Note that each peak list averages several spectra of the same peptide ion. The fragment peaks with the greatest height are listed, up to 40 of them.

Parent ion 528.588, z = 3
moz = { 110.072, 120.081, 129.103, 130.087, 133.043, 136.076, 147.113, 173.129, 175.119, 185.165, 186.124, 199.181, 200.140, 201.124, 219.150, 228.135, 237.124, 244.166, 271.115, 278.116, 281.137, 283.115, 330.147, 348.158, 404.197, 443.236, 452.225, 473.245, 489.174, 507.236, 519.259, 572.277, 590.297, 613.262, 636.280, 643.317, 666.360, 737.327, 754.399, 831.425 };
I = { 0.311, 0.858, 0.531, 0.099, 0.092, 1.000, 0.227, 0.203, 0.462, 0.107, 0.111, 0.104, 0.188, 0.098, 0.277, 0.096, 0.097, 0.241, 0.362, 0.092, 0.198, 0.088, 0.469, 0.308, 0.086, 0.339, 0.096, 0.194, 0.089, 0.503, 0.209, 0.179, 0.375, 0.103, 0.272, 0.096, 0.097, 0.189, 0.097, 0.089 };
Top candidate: AGYNLVASATEGQM[+15.9949]R [90%]
Chemical formula: C65H106N20O24S; Theoretical neutral mass: 1582.7410 Da; Matched intensity: 33%; From protein: D-alanyl-D-alanine carboxypeptidase DacA (dacA, P0AEB2); Residues the ladder does not order: A1-L5, V6-A9, G12-M14
Matched peaks: Imm-Y = 136.076, y1+ = 175.119, y4-CH4SO+ = 443.236, y4+ = 507.236, b5+ = 519.259, y5-CH4SO+ = 572.277, y5+ = 636.280, y6+ = 737.327

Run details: Organism(s): Escherichia coli. The spectra were recorded with HCD fragmentation.